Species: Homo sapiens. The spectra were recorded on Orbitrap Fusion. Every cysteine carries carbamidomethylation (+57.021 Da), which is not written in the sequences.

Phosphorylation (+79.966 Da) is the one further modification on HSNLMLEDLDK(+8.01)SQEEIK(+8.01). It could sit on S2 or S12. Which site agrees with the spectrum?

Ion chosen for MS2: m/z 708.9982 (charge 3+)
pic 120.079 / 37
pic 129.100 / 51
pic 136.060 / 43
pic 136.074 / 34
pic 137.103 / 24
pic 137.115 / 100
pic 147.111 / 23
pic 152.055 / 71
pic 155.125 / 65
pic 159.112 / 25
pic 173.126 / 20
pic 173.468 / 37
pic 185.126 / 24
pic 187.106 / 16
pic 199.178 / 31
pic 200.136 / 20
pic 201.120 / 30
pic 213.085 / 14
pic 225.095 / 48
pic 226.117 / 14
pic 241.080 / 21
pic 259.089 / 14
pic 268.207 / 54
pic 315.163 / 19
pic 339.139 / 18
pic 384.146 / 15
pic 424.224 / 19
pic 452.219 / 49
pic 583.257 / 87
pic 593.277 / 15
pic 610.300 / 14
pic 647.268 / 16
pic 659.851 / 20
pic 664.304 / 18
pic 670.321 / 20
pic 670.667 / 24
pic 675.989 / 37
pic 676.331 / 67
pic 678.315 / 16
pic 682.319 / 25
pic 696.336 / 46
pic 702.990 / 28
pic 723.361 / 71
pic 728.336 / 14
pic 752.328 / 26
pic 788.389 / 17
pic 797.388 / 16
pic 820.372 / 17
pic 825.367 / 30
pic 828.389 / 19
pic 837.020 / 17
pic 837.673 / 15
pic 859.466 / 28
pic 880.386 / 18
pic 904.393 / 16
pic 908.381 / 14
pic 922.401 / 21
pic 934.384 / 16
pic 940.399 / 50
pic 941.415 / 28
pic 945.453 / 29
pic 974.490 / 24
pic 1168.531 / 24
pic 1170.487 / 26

Fits S12, not S2: b4 at 452.219, b5 at 583.257 and b8 at 940.399. Assigned site S12: HSNLMLEDLDK(+8.01)S(+79.97)QEEIK(+8.01).

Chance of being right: 99%
Fragment ions: y1-H2O 137.115; y1 155.125; b2 225.095; int. EE-H2O 241.080; int. EE 259.089; y2 268.207; int. SNL 315.163; b3 339.139; a4 424.224; b4 452.219; b5 583.257; y9^2+ 593.277; p-H3PO4^3+ 676.331; b6-H2O 678.315; b6 696.336; p-H2O^3+ 702.990; y6-H3PO4 723.361; y13-H3PO4^2+ 788.389; a7 797.388; b7 825.367; y13-H2O^2+ 828.389; y7-H3PO4 859.466; b15-H3PO4^2+ 880.386; b8-H2O 922.401; b8 940.399; b8 M+1 941.415; y16-H3PO4^2+ 945.453; y8-H3PO4 974.490; b10 1168.531